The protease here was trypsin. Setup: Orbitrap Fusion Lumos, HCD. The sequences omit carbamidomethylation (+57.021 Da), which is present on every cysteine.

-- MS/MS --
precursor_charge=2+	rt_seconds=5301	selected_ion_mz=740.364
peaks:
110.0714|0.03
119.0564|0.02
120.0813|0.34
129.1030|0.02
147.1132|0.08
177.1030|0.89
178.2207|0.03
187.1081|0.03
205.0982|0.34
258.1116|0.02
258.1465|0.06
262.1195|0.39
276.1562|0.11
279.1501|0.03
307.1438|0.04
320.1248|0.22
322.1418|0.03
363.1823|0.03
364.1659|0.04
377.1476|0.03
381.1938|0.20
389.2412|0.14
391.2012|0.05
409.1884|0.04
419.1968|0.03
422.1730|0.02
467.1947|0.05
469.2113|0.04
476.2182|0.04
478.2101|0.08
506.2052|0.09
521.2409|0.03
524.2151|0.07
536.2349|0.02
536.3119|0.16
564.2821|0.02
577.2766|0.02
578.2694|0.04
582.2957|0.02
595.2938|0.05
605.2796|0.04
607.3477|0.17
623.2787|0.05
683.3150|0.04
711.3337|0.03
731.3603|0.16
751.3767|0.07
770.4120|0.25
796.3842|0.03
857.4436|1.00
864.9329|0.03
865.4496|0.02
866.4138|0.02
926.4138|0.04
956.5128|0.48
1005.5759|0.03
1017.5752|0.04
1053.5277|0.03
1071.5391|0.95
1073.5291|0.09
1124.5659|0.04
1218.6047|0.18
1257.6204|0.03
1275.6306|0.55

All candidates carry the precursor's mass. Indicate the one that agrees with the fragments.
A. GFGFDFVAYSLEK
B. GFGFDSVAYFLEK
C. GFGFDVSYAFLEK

Answer: C, GFGFDVSYAFLEK. Count of matched b and y ions: 11 for A, 13 for B and 16 for C.

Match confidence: 0.99
Fragment assignments: 857.4436 = y7; 1071.5391 = y9; 177.1030 = a2; 1275.6306 = y11; 956.5128 = y8; 262.1195 = b3; 120.0813 = F immonium; 205.0982 = b2; 770.4120 = y6; 320.1248 = internal GFD; 381.1938 = a4; 1218.6047 = y10; 607.3477 = y5; 536.3119 = y4; 731.3603 = p-H2O 2+; 389.2412 = y3; 276.1562 = y2; 506.2052 = b5-H2O; 147.1132 = y1; 524.2151 = b5; 258.1465 = y2-H2O; 595.2938 = a6; 623.2787 = b6; 467.1947 = internal FGFD; 409.1884 = b4; 605.2796 = b6-H2O; 469.2113 = internal SYAF; 926.4138 = b9-H2O; 322.1418 = internal SYA; 1257.6204 = y11-H2O; 419.1968 = internal GFDV; 187.1081 = internal VS; 1053.5277 = y9-H2O; 129.1030 = y1-H2O